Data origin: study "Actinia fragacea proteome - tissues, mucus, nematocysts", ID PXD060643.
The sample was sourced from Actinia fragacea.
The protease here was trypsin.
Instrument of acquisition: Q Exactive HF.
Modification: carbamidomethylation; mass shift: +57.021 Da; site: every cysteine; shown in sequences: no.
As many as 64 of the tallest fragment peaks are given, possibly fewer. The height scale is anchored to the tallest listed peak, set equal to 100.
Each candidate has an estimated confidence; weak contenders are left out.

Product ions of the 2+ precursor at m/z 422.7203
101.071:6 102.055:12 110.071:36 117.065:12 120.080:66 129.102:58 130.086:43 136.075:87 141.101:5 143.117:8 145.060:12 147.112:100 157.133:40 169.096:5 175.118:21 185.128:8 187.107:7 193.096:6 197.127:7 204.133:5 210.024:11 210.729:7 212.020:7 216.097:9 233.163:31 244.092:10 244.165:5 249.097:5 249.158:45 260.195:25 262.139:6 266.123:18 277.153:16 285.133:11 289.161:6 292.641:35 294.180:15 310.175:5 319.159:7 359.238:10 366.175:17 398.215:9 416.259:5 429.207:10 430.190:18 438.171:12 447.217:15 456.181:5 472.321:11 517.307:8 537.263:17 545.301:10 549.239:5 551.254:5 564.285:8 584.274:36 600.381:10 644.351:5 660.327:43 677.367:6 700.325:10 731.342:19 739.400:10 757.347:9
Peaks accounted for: Q immonium = 101.07; H immonium = 110.07; F immonium = 120.08; y1-H2O = 129.10; y1-NH3 = 130.09; y1 = 147.11; a2 = 233.16; y2 = 262.14; y5^2+ = 292.64; y3 = 319.16; y6^2+ = 366.18; b3 = 398.22; y4-H2O = 429.21; y4-NH3 = 430.19; int. HQGD = 438.17; y4 = 447.22; y5 = 584.27; y6 = 731.34
Best hit: LFHQGDK (confident)
PTMs: none
Explained intensity: 46%
Bond coverage: 6 of 6
From protein: EGF and laminin G domain-containing protein-like (LOC116295432, A0A6P8HRT5)
Specificity: one end was not made by the enzyme
Order not fixed by the main ion series: none